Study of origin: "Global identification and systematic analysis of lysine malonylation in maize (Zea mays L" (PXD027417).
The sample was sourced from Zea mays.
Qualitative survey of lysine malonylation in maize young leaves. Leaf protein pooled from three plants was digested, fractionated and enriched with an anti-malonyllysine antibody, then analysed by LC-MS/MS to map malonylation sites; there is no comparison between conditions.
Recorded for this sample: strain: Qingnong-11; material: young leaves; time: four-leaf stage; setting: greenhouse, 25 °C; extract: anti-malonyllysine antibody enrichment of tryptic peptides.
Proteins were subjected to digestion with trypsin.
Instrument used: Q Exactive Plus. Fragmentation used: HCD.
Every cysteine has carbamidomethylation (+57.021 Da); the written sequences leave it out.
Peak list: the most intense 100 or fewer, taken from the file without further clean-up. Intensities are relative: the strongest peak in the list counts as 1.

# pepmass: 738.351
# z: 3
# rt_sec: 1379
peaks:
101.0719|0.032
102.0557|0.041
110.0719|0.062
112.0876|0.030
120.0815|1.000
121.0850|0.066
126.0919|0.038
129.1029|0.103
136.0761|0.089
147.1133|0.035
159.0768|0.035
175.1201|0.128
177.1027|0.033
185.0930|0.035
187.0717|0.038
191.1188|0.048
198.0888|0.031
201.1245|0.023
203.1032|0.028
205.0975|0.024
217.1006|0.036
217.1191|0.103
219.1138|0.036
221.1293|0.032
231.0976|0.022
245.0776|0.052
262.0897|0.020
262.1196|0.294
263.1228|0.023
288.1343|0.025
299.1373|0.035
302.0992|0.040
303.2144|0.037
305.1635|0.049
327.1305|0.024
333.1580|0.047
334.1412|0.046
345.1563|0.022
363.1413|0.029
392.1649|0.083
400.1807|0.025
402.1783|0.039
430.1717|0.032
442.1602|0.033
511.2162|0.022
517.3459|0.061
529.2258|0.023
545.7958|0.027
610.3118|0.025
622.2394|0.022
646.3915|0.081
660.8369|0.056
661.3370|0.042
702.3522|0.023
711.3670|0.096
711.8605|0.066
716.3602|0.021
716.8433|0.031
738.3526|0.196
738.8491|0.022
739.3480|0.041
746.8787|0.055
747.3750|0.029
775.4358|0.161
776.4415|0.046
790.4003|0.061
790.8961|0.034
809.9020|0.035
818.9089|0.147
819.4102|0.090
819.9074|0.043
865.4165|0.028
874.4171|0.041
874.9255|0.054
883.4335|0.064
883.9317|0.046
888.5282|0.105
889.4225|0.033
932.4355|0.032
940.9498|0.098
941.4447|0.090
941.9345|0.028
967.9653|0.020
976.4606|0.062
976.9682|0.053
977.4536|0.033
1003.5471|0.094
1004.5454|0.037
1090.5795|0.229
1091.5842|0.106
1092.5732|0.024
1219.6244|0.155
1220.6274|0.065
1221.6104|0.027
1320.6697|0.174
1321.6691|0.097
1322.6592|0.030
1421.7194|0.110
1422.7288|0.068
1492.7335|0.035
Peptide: GGFADEGSATTESDIEETLKR
Estimated confidence: very strong
Elemental formula: C91H145N25O39
Calculated monoisotopic mass: 2212.0131 Da
Bonds covered: 17 of 20
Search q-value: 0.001
Order not fixed by the main ion series: G1-F3, T18-L19
Labelled peaks: immonium E at 102.0557; immonium R-NH3 at 112.0876; immonium F at 120.0815; immonium F isotope at 121.0850; internal-SA at 159.0768; y1 at 175.1201; internal-GF-CO at 177.1027; internal-TT-H2O at 185.0930; internal-AD at 187.0717; internal-FA-CO at 191.1188; internal-TT at 203.1032; internal-GF at 205.0975; internal-FA at 219.1138; internal-TE at 231.0976; internal-DE at 245.0776; b3 at 262.1196; b3 isotope at 263.1228; internal-DEG at 302.0992; y2 at 303.2144; a4 at 305.1635; b4 at 333.1580; internal-FAD at 334.1412; b5-H2O at 430.1717; y4 at 517.3459; y9^2 at 545.7958; y10^2 at 610.3118; y5 at 646.3915; y11^2 at 660.8369; y11^2 isotope at 661.3370; y12-H2O^2 at 702.3522; y12^2 at 711.3670; y12^2 isotope at 711.8605; p^3 at 738.3526; y13^2 at 746.8787; y13^2 isotope at 747.3750; y6 at 775.4358; y6 isotope at 776.4415; y14^2 at 790.4003; y14^2 isotope at 790.8961; y15-H2O^2 at 809.9020; y15^2 at 818.9089; y15^2 isotope at 819.4102; y15^2 2nd isotope at 819.9074; y16-H2O^2 at 874.4171; y16-NH3^2 at 874.9255; y16^2 at 883.4335; y16^2 isotope at 883.9317; y7 at 888.5282; y17-NH3^2 at 932.4355; y17^2 at 940.9498; y17^2 isotope at 941.4447; y17^2 2nd isotope at 941.9345; y18^2 at 976.4606; y18^2 isotope at 976.9682; y18^2 2nd isotope at 977.4536; y8 at 1003.5471; y8 isotope at 1004.5454; y9 at 1090.5795; y9 isotope at 1091.5842; y9 2nd isotope at 1092.5732; y10 at 1219.6244; y10 isotope at 1220.6274; y10 2nd isotope at 1221.6104; y11 at 1320.6697; y11 isotope at 1321.6691; y11 2nd isotope at 1322.6592; y12 at 1421.7194; y12 isotope at 1422.7288; y13 at 1492.7335